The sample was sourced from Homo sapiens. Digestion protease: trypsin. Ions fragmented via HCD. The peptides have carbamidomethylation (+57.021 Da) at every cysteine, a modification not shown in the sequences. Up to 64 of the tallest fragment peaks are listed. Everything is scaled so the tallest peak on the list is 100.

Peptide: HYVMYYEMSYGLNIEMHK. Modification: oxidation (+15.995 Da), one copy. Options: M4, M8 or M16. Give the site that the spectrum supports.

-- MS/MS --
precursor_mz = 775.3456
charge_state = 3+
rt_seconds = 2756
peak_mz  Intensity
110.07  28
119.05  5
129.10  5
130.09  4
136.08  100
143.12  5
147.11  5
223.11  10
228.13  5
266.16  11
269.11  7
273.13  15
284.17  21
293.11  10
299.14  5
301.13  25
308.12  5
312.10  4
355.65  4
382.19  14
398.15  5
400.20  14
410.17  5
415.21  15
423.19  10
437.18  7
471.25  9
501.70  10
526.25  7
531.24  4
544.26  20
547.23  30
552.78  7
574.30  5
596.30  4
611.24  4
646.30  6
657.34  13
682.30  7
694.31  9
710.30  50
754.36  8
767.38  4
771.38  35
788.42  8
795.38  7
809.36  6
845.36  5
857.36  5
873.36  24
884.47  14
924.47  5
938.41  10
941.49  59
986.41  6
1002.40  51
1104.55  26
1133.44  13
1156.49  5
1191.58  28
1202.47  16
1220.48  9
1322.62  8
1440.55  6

The assignment to M4 agrees with b4+ at 547.23, b5+ at 710.30 and b7+ at 1002.40, while the assignment to M8 does not. A modification at M4 accounts for b5+ at 710.30, y8+ at 941.49 and b7+ at 1002.40, whereas one at M16 does not. Answer: M4 (HYVM(ox)YYEMSYGLNIEMHK).

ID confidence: 99%
Assigned peaks: 110.07 is H immonium, 129.10 is y1-H2O+, 130.09 is y1-NH3+, 136.08 is Y immonium, 147.11 is y1+, 228.13 is int. LN, 266.16 is y2-H2O+, 269.11 is int. MH, 273.13 is a2+, 284.17 is y2+, 293.11 is int. YE, 301.13 is b2+, 308.12 is int. SYG, 355.65 is b5++, 382.19 is b3-H2O+, 398.15 is int. EMH, 400.20 is b3+, 410.17 is int. YVM(ox), 415.21 is y3+, 437.18 is b6++, 471.25 is y8++, 501.70 is b7++, 526.25 is y4-H2O+, 544.26 is y4+, 547.23 is b4+, 552.78 is y9++, 596.30 is y10++, 646.30 is b5-CH4SO+, 657.34 is y5+, 682.30 is a5+, 710.30 is b5+, 754.36 is y6-NH3+, 771.38 is y6+, 809.36 is b6-CH4SO+, 845.36 is a6+, 873.36 is b6+, 884.47 is y7+, 938.41 is b7-CH4SO+, 941.49 is y8+, 1002.40 is b7+, 1104.55 is y9+, 1133.44 is b8+, 1191.58 is y10+, 1202.47 is b9-H2O+, 1220.48 is b9+, 1322.62 is y11+, 1440.55 is b11+